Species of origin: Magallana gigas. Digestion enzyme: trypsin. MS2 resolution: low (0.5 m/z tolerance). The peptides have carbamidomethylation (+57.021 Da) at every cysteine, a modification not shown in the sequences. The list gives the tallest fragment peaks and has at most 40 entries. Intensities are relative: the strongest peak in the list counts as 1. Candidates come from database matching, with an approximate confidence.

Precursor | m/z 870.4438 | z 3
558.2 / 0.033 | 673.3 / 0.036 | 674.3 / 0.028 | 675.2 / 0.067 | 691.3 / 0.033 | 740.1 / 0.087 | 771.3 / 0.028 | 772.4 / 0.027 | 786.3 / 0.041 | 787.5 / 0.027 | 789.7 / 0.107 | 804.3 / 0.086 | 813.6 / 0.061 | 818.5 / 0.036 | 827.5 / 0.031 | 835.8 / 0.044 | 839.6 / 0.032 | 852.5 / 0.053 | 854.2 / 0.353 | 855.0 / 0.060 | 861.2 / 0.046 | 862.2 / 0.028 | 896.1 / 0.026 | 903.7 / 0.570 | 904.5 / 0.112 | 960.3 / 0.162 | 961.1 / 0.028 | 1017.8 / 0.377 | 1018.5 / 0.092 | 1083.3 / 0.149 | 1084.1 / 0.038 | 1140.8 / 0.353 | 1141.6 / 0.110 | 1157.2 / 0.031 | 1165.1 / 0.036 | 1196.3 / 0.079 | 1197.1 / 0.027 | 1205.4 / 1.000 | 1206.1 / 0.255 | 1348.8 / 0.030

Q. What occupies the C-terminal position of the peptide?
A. The residue is lysine (K).

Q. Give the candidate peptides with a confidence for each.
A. SIEDMDIVEVNEAFAPQYLAVKK, 0.99

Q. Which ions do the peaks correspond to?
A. y13++ at 740.1, y14++ at 789.7, y15++ at 854.2, y17++ at 960.3, y20++ at 1140.8, y21++ at 1205.4, b6+ at 691.3, y21-H2O++ at 1196.3, y16++ or b8+ at 903.7, y9+ or y18++ at 1017.8, y19++ or b19++ at 1083.3

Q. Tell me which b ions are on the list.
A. b6.

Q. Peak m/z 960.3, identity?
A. mz=960.3; ion=y17++; description=the last 17 residues (IVEVNEAFAPQYLAVKK), charge 2+

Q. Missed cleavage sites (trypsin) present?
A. 1 skipped, after K22.